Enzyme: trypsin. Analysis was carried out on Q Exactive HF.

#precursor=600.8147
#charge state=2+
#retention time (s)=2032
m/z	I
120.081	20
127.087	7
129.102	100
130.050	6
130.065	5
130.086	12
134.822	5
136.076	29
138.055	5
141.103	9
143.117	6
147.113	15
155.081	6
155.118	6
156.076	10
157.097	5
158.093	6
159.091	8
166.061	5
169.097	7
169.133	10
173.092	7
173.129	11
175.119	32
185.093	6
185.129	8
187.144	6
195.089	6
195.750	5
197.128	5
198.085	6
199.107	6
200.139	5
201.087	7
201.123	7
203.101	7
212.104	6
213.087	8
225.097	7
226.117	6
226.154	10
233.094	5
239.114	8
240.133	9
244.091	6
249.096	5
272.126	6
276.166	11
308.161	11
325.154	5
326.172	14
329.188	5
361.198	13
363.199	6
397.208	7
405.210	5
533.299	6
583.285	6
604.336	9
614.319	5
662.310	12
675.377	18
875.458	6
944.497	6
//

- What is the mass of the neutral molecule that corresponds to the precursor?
  The value is 1199.615 Da, the product of (m/z − 1.00728) and 2.

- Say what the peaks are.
  175.12 y1, 675.38 y6, 326.17 b3, 308.16 b3-H2O, 276.17 y2, 604.34 y5, 213.09 b2, 397.21 b4, 158.09 y1-NH3, 272.13 internal-AEA, 875.46 y8, 533.30 y4, 185.09 a2, 405.21 y3, 329.19 y6-H2O 2+

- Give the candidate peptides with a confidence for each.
  [-17.0265]-QTLAEAAKETR
Estimated confidence: very strong, 99%
Competing matches: none close

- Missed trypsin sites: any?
  Uncut after K8; total 1.